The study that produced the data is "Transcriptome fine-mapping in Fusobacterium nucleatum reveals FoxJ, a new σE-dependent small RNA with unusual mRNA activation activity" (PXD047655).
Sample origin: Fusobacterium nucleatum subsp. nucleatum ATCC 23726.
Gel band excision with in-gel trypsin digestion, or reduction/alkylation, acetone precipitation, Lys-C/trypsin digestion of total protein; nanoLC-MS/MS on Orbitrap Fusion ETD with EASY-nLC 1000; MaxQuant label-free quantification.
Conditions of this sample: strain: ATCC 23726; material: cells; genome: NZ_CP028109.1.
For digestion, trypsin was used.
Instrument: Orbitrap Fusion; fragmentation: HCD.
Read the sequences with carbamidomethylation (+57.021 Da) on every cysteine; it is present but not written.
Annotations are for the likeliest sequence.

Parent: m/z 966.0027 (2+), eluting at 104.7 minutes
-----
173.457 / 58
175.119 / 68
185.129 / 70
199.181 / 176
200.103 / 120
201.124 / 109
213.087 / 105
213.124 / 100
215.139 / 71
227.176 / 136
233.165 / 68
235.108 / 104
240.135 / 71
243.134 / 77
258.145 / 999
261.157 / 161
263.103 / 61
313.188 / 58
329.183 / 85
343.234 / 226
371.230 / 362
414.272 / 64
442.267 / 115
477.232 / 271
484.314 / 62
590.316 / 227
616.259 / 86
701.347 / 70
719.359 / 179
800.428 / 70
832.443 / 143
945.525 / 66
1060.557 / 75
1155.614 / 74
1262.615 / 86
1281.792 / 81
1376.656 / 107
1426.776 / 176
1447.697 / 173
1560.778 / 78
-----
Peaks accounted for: int. IA 185.129, int. LI-CO 199.181, int. LS 201.124, int. LE-CO 215.139, int. LI 227.176, b3-H2O 240.135, int. LE 243.134, b3 258.145, y2 261.157, a4 343.234, b4 371.230, y4 477.232, b5 484.314, y5 590.316, y6-H2O 701.347, y6 719.359, y7 832.443, y8 945.525, y9 1060.557, y11 1262.615, y12 1376.656, y13 1447.697, y14 1560.778
Top hit: SGLIIANSDDILELSENK, near certain, 99%
PTMs: none
Molecular formula: C82H139N21O32
Theoretical neutral mass: 1929.9895 Da
Mass error: +0.7 ppm
Explained intensity: 73%
Bonds covered: 12 of 17
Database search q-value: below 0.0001
Source protein: site-specific DNA-methyltransferase (adenine-specific) (HMPREF0397_1331, D5RDP6)
Location: 983-1000
Protein's organism: Fusobacterium nucleatum
Precursor neutral mass: 1929.991 Da
Order taken from the database: S1-L3, S8-D9, S15-E16, N17-K18